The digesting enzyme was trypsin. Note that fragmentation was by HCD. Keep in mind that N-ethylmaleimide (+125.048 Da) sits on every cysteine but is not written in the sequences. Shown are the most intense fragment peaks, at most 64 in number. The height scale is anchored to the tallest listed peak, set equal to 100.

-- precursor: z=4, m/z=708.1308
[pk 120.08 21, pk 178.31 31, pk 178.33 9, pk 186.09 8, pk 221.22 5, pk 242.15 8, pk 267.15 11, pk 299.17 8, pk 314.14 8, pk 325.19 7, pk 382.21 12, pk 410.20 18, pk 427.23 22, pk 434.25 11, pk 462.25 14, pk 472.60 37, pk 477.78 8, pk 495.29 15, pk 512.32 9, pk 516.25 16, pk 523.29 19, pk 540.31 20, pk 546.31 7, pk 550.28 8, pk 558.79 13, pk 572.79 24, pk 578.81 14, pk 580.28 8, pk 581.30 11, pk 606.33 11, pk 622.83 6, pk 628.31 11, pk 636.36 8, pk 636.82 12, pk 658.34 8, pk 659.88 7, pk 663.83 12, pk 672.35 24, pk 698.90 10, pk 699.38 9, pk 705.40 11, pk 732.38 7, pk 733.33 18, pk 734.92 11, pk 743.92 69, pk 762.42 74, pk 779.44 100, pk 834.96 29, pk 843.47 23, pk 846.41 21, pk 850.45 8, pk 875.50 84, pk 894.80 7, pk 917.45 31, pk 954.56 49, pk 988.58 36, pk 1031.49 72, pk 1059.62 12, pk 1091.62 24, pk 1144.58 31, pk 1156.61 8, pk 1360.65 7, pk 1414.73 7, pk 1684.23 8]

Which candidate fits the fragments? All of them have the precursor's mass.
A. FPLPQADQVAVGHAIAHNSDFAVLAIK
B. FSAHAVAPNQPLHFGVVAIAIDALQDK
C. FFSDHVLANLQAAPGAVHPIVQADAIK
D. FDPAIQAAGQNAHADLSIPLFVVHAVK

(C)
b and y ions matched to peaks: 1 for A, 1 for B, 18 for C and 2 for D.

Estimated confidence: 99%
Marked peaks: 120.08 = F immonium, 186.09 = internal AN, 267.15 = a2, 299.17 = internal LAN, 325.19 = internal PGAV, 462.25 = internal PGAVH, 472.60 = y14 3+, 477.78 = y9 2+, 516.25 = b9 2+, 572.79 = b10 2+, 628.31 = b11-NH3 2+, 636.82 = b11 2+, 658.34 = b19 3+, 659.88 = y13 2+, 663.83 = b12-NH3 2+, 672.35 = b12 2+, 733.33 = b6, 743.92 = y15 2+, 779.44 = y16 2+, 834.96 = y17-NH3 2+, 843.47 = y17 2+, 846.41 = b7, 917.45 = b8, 954.56 = y9, 1031.49 = b9, 1091.62 = y10, 1144.58 = b10
Apparently also in the isolation window: LGANAILGVSMAVAK (2+, m/z 707.91): 242.15 = b3, 427.23 = b5, 540.31 = b6, 606.33 = y6, 762.42 = y8, 875.50 = y9, 988.58 = y10, 1059.62 = y11